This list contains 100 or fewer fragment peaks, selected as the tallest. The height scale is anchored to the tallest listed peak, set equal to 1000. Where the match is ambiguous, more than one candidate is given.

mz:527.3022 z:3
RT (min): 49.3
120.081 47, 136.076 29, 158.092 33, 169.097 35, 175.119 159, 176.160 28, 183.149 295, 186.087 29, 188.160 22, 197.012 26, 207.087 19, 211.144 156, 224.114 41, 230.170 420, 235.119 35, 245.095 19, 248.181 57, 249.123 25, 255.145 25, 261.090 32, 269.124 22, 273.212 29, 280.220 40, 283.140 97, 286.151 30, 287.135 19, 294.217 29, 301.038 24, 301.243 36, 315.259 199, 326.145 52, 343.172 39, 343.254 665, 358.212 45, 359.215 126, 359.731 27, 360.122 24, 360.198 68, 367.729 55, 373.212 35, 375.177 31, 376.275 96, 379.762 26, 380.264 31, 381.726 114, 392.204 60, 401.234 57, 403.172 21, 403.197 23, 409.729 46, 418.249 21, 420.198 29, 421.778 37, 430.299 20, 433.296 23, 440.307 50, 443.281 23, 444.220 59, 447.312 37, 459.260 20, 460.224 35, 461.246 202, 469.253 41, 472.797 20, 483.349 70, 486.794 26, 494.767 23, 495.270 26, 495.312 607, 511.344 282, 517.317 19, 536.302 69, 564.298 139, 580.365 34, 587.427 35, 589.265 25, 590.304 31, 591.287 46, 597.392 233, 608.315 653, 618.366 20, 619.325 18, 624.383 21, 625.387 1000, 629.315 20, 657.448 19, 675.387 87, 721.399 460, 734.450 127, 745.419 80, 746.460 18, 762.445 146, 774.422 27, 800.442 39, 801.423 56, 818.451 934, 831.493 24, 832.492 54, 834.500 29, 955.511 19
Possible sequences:
1) (tmt)-LPANHPLFTGQR: 99%
Molecular formula: C69[13C]4H115N20[15N]O18
Explained intensity: 74%
Taxon: Drosophila melanogaster
Observed mass: 1578.885 Da
Order not shown by the fragments: G10-Q11
Peaks accounted for: F immonium = 120.081, y1-NH3 = 158.092, int PA = 169.097, y1 = 175.119, int PL-CO = 183.149, int AN = 186.087, int PL = 211.144, whole tag = 230.170, int HP = 235.119, int FT = 249.123, int TGQ-H2O = 269.124, int PAN = 283.140, y2-NH3 = 286.151, int TGQ = 287.135, a1 = 315.259, y3-NH3 = 343.172, b1 = 343.254, int PLF = 358.212, y3 = 360.198, b5-NH3(2+) = 373.212, b5(2+) = 381.726, y7(2+) = 409.729, int PANH = 420.198, b2 = 440.307, y4-NH3 = 444.220, int PLFT = 459.260, y4 = 461.246, y8-H2O(2+) = 469.253, a3 = 483.349, b7(2+) = 486.794, int HPLF = 495.270, b3 = 511.344, y5-H2O = 590.304, y5-NH3 = 591.287, a4 = 597.392, y5 = 608.315, y11(2+) = 619.325, b4 = 625.387, y6 = 721.399, a5 = 734.450, b5-NH3 = 745.419, b5 = 762.445, y7-H2O = 800.442, y7-NH3 = 801.423, y7 = 818.451, y8 = 955.511

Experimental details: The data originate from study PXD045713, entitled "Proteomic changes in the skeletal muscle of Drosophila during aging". Organism of origin: Drosophila melanogaster. Sample conditions: run type: fraction series; strain: w1118; material: thorax (skeletal muscle), male; mixed conditions: age 1 week and 8 weeks; fraction: 9. The proteins were cleaved with trypsin. MS instrument: Orbitrap Fusion | fragmentation: HCD.